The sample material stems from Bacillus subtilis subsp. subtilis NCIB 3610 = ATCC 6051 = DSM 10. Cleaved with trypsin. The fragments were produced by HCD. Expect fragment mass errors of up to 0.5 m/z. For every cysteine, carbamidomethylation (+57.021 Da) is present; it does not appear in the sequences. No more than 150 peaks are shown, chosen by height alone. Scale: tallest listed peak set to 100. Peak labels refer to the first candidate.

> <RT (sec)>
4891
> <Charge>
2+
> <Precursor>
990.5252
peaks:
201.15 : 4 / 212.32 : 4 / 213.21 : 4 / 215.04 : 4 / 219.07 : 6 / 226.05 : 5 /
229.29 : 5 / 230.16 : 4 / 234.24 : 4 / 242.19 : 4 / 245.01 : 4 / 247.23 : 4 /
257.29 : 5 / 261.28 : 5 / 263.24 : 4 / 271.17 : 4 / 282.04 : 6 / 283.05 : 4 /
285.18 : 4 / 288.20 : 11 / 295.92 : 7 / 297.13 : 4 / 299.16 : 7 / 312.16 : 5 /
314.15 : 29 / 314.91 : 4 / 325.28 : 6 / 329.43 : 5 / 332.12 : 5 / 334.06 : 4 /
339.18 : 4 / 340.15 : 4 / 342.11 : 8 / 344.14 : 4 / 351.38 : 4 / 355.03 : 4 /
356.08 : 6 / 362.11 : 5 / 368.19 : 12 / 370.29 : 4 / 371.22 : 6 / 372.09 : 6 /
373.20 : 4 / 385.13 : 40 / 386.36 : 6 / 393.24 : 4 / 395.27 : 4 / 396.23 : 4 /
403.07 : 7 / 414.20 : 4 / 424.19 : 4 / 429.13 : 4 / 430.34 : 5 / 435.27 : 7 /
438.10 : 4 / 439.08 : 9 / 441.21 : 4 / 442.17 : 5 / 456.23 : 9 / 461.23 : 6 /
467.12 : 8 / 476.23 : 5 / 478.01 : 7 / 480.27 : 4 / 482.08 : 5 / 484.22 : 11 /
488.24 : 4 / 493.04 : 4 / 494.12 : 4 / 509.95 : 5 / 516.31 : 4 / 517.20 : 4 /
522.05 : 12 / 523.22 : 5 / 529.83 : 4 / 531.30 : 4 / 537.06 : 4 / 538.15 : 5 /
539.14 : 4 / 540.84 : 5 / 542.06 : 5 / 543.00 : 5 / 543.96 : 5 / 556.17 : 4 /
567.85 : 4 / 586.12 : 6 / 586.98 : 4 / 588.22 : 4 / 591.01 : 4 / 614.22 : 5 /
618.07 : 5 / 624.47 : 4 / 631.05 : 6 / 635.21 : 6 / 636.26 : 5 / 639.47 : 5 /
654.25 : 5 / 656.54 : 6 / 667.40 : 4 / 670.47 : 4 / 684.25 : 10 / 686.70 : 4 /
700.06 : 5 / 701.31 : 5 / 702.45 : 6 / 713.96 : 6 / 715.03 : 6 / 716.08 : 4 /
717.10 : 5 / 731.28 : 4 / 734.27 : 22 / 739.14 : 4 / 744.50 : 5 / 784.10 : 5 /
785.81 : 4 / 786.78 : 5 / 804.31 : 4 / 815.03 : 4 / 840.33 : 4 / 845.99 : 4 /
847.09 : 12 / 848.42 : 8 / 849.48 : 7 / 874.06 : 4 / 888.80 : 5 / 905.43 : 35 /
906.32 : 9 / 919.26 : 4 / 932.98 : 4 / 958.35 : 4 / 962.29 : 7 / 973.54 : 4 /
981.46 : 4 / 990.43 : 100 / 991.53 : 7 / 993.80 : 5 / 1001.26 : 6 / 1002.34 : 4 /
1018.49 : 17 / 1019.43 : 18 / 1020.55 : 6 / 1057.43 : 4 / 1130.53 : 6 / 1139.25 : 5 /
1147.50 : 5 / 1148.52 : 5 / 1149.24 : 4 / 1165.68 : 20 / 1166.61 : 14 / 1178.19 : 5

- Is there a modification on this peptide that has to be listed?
  No modifications to list.

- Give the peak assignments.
  y2: 288.20
b3: 314.15
b4-17: 368.19
b4: 385.13
y3: 435.27
a5: 456.23
b5-17: 467.12
b5: 484.22
y4: 522.05
y4 isotope: 523.22
b6-17: 538.15
y5: 635.21
b7: 684.25
y6: 734.27
y7: 848.42
y8: 905.43
y8 isotope: 906.32
b9: 962.29
prec-18^2+: 981.46
y9: 1018.49
b10-18: 1057.43
y10: 1165.68
y10 isotope: 1166.61

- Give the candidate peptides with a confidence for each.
  - NAQAVAEMFIGNVISFLR	confident

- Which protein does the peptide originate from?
  Putative 2-hydroxyacid dehydrogenase YoaD (yoaD, O34815), residues 114 to 131.

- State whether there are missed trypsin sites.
  No site was missed.

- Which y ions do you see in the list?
  y2, y3, y4, y5, y6, y7, y8, y9 and y10.

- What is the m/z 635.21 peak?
  The ion y5 accounts for m/z 635.21: the last 5 residues (ISFLR), charge 1+.